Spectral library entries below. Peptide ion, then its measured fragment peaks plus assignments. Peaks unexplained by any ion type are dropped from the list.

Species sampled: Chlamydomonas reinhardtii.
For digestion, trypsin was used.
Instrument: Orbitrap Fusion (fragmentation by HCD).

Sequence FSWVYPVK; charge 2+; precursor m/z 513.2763
• 878.477(354) [y7]
• 791.445(624) [y6]
• 605.365(187) [y5]
• 506.297(303) [y4]
• 387.712(250) [y6-NH3^2+]
• 360.192(106) [int(VYP)]
• 343.234(600) [y3]
• 274.119(122) [int(SW)]
• 246.123(153) [int(SW-CO)]
• 235.108(152) [b2]
• 207.113(350) [a2]
• 159.092(435) [imm(W)]
• 147.113(182) [y1]
• 136.076(99) [imm(Y)]
• 130.086(105) [y1-NH3]
• 129.102(109) [y1-H2O]
• 120.081(999) [imm(F)]
Probability: 99%

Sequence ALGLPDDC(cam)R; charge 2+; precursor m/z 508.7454
• 832.362(309) [y7]
• 662.256(999) [y5]
• 450.176(111) [y3]
• 335.149(266) [y2]
• 331.632(109) [y5^2+]
• 242.150(485) [b3]
• 185.128(137) [b2]
• 175.119(59) [y1]
• 157.134(330) [a2]
Probability: 99%

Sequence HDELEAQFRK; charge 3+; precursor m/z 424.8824
• 778.418(431) [y6]
• 649.376(557) [y5]
• 624.262(955) [b5]
• 578.340(482) [y4]
• 561.314(793) [y4-NH3]
• 495.219(999) [b4]
• 467.224(387) [a4]
• 450.282(882) [y3]
• 382.135(928) [b3]
• 380.708(280) [y6-H2O^2+]
• 364.124(717) [b3-H2O]
• 325.192(327) [y5^2+]
• 253.093(889) [b2]
• 147.113(563) [y1]
• 130.086(542) [y1-NH3]
• 129.102(395) [y1-H2O]
• 120.081(341) [imm(F)]
• 110.071(744) [imm(H)]
Probability: 99%